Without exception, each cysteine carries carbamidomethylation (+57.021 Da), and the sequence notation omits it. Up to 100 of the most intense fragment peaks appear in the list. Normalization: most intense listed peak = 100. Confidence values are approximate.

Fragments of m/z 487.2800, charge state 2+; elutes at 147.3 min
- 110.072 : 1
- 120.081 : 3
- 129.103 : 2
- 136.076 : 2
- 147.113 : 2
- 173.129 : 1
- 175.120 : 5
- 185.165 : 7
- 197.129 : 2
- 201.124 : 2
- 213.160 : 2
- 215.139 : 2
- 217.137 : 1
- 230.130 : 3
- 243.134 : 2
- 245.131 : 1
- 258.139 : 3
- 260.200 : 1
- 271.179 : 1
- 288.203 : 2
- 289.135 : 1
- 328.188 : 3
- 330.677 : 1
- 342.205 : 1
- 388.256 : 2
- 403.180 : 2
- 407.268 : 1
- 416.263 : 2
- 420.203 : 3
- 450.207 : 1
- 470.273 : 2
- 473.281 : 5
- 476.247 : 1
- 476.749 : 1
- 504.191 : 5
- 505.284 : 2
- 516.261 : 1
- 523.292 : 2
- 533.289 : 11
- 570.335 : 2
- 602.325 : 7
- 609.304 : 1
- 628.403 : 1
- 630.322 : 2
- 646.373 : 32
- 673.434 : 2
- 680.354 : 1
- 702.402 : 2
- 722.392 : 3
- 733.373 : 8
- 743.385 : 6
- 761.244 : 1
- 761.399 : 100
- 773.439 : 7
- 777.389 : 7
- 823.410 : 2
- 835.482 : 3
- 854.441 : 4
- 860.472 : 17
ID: LVDLLNMR (confidence 0.99)
Theoretical neutral mass: 972.5426 Da
Precursor error: +2.9 ppm
Share of listed intensity explained: 64%
Bond coverage: 6 of 7
Source protein: Nuclear associated protein, putative (BN1205_091630, B6KFA1)
Location: 520-527
Protein's organism: Toxoplasma gondii
Measured neutral mass: 972.545 Da
Order taken from the database: N6-M7
Peak identities: 175.120 [y1 +R], 420.203 [y3 +NM], 533.289 [y4 +L], 646.373 [y5 +L], 761.399 [y6 +D], 860.472 [y7 +V], 213.160 [b2 +LV], 328.188 [b3 +D], 289.135 [y2-NH3], 403.180 [y3-NH3], 516.261 [y4-NH3], 743.385 [y6-H2O], 185.165 [a2], 342.205 [int DLL]

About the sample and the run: The study's record names Homo sapiens and Toxoplasma gondii RH. Conditions of this sample: strain: RH AP2XII-1 mAID / AP2XI-2 mAID; material: infected human foreskin fibroblast cells; genotype: AP2XII-1 and AP2XI-2 conditional double knockdown (auxin-inducible degron); treatment: indole-3-acetic acid (AP2 depletion); time: 48 h; medium: DMEM with 10% fetal bovine serum. Digestion enzyme: trypsin. MS used: Q Exactive HF.